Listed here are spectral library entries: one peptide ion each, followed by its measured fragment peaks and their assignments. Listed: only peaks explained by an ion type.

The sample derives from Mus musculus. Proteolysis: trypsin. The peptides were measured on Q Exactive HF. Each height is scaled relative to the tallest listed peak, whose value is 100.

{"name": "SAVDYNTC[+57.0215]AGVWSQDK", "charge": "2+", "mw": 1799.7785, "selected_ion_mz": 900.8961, "mzs": [129.103, 130.087, 131.082, 136.076, 147.113, 159.077, 258.146, 477.233, 663.313, 819.402, 1050.476, 1248.552, 1265.559], "intensities": [40, 22, 34, 35, 45, 100, 29, 86, 74, 29, 38, 27, 35], "ion": ["y1-H2O", "y1-NH3", "a2", "immonium Y", "y1", "b2", "b3", "y4", "y5", "y7", "y9", "y11-NH3", "y11"]}
Chance of being right: 99%